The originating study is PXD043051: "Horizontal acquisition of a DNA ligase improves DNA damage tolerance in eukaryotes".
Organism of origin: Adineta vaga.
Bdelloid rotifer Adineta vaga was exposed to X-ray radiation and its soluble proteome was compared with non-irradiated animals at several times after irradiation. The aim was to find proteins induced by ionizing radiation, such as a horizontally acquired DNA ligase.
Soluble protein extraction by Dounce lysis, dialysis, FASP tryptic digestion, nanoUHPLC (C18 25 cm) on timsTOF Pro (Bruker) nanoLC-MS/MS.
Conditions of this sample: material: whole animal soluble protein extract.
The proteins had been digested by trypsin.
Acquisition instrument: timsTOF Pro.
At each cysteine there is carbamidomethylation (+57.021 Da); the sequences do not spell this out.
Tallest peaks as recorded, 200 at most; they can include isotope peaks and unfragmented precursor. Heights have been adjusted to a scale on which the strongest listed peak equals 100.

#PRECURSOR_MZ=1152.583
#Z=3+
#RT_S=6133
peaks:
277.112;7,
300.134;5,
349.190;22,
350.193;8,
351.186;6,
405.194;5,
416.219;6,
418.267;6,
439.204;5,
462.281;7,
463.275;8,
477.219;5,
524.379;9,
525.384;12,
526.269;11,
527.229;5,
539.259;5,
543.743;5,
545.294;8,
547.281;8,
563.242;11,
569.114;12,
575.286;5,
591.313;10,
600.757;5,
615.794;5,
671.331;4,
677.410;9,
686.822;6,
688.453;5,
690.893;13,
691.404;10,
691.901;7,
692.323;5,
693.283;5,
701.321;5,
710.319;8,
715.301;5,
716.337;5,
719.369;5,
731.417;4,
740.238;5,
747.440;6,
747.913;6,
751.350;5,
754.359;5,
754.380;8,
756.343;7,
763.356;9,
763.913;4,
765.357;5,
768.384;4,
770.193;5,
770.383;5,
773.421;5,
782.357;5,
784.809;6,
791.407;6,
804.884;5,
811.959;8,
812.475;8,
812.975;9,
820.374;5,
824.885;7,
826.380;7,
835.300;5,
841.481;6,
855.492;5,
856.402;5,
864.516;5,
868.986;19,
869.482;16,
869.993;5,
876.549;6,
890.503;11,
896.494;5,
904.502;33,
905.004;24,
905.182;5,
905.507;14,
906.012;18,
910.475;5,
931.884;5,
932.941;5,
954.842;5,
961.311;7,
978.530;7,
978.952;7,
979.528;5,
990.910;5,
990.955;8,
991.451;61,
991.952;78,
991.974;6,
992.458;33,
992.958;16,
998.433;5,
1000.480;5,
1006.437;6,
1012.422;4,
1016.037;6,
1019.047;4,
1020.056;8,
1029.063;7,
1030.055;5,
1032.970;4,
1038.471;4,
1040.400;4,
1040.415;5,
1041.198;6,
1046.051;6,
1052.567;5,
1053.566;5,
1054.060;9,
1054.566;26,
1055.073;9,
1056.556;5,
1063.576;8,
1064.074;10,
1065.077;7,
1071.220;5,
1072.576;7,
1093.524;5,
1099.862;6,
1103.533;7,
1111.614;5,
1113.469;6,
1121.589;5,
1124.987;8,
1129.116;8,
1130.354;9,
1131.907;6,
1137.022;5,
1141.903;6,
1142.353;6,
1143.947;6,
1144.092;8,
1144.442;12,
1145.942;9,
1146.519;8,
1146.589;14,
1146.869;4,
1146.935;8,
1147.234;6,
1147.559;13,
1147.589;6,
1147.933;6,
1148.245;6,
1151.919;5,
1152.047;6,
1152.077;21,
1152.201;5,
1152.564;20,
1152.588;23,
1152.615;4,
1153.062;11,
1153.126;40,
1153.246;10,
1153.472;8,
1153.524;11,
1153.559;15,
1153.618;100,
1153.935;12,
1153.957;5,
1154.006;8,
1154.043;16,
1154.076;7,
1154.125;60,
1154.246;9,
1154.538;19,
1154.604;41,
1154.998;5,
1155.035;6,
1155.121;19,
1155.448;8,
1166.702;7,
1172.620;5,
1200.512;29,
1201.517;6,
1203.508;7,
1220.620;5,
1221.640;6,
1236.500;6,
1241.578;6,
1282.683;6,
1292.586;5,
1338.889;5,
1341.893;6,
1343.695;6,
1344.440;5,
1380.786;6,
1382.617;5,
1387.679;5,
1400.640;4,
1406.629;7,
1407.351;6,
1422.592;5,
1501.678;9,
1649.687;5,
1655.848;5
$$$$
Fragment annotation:
- 349.190: y3
- 350.193: y3 iso1
- 524.379: b5
- 591.313: y5
- 600.757: y10^2
- 690.893: b13^2
- 747.440: b14^2
- 751.350: y13^2
- 754.380: y6
- 811.959: b15^2
- 824.885: y14^2
- 868.986: b16^2
- 869.482: b16^2 iso1
- 904.502: b17^2
- 905.004: b17^2 iso1
- 905.507: b17^2 iso2
- 906.012: b17^2 iso3
- 998.433: y8
- 1020.056: b19-17^2
- 1038.471: y18^2
- 1063.576: b20-17^2
- 1064.074: b20-17^2 iso1
- 1113.469: y9
- 1137.022: y20-17^2
- 1146.589: precursor-18^3
- 1152.588: precursor^3
- 1166.702: b11
- 1200.512: y10
- 1201.517: y10 iso1
- 1220.620: b23-18^2
- 1380.786: b13
- 1382.617: y12-18
- 1400.640: y12
- 1501.678: y13
Best candidate: ILALIYLAHASDVLENAFTSLSDEDYE[Methyl]VAMK (confidence 0.30)